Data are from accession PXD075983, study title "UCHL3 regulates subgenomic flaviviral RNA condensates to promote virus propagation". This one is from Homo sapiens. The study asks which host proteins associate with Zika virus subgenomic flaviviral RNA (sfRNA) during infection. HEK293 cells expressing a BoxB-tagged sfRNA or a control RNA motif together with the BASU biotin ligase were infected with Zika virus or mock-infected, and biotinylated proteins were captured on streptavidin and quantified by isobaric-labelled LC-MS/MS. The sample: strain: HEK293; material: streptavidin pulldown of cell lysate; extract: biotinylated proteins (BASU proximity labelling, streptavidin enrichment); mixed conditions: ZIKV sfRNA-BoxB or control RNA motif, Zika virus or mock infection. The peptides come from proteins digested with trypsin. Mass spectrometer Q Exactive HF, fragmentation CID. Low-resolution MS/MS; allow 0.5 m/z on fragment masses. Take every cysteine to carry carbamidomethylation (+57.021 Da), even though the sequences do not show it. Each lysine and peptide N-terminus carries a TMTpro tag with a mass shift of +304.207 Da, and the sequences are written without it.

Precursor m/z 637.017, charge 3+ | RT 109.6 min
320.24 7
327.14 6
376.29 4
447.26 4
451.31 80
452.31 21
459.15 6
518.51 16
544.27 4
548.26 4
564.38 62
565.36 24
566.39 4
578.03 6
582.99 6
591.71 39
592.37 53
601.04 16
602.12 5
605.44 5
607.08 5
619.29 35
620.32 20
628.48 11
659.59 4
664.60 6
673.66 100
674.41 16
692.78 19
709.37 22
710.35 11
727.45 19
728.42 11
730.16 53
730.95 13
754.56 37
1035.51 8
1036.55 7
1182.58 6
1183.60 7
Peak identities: 451.31: y1 | 564.38: y2 | 727.45: y3 | 601.04: y7++ | 709.37: b3 | 1035.51: b6 | 518.51: b6++ | 1182.58: b7 | 591.71: b7++ | 673.66: b8++ | 730.16: b9++ | 1183.60: y7-NH3 | 582.99: b7-H2O++ | 452.31: y1 isotope | 565.36: y2 isotope | 710.35: b3 isotope | 728.42: y3 isotope
Hits:
- QFEPNDFYLK (0.99)
Modifications: only the fixed ones
Formula: C78[13C]14H135N15[15N]4O24
Calculated monoisotopic mass: 1908.0278 Da
Cleavages seen: 5 of 9
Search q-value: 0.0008
From protein: Activity-dependent neuroprotector homeobox protein (ADNP, Q9H2P0)
Measured neutral mass: 1908.029 Da